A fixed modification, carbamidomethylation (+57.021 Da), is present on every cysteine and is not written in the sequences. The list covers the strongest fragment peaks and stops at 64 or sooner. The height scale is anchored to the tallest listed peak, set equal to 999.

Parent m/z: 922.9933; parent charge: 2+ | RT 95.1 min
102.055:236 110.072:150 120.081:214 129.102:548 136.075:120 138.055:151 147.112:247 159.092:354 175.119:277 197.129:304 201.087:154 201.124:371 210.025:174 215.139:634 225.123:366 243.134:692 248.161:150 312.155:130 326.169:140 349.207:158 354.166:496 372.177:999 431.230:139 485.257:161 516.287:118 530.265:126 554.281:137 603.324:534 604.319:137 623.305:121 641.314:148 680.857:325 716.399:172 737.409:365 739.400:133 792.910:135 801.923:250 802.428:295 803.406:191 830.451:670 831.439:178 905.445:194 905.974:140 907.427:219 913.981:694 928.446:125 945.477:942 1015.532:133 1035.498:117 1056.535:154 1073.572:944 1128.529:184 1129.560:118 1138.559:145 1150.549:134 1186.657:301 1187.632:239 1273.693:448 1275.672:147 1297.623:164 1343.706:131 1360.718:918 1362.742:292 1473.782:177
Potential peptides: no confident match

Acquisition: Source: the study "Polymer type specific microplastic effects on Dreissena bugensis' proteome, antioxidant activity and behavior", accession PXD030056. Sample origin: Dreissena rostriformis bugensis. Conditions of this sample: material: digestive gland. Proteins were proteolysed with trypsin. MS/MS acquired on Q Exactive HF-X.